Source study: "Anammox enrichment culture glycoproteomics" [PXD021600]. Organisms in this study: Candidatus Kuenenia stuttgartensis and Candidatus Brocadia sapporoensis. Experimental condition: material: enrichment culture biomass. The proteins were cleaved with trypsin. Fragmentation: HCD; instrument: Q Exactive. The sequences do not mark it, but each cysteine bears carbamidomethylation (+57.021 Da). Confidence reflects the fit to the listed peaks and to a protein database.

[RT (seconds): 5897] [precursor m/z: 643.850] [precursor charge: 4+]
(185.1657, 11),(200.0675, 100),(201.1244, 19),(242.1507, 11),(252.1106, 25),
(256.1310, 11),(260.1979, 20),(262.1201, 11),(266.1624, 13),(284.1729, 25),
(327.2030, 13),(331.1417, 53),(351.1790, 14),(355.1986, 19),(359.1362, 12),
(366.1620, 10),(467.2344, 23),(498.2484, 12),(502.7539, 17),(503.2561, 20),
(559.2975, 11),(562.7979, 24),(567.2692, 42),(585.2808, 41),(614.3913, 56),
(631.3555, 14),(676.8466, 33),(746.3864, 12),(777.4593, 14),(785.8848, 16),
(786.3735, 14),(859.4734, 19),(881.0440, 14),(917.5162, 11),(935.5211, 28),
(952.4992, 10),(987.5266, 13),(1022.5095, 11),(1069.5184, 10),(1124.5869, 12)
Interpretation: HNVFSPPTAALQFNLGTYPTGVIK (prob. 90%)
Share of listed intensity explained: 44%; Neutral mass: 2571.371 Da; Residues the ladder does not order: H1-N2, P6-A10, L11-L15, G16-T17, P19-V22, I23-K24
Peaks accounted for:
260.20	y2 +IK
614.39	y6
777.46	y7 +Y
935.52	y9 +GT
252.11	b2 +HN
351.18	b3 +V
498.25	b4 +F
585.28	b5 +S
1022.51	b10
917.52	y9-H2O
567.27	b5-H2O
467.23	b9-H2O^2
502.75	b10-H2O^2
559.30	b11-H2O^2
256.13	internal-PTG
355.20	internal-PTGV
503.26	b10-H2O^2+i